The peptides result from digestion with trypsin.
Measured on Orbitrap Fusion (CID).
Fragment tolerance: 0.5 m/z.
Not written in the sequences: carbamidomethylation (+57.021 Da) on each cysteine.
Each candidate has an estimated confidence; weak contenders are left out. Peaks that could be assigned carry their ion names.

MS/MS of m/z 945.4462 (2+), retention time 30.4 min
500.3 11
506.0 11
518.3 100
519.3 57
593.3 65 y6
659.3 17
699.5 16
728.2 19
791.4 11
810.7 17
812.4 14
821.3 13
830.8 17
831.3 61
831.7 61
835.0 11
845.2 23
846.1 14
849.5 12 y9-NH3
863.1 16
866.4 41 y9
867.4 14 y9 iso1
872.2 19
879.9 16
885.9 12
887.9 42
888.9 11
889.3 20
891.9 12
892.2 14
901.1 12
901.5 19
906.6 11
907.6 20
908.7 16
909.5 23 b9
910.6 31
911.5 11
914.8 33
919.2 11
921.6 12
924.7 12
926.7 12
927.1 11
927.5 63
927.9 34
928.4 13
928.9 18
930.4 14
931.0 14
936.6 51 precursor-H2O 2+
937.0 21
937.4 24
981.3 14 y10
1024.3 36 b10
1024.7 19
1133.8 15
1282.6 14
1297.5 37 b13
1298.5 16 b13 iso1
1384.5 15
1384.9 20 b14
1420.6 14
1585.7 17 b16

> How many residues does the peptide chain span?
Length: 19 residues.

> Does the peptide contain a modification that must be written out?
No, none to report.

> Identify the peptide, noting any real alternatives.
SISFSSSGRDSSVSSNSAK, 0.99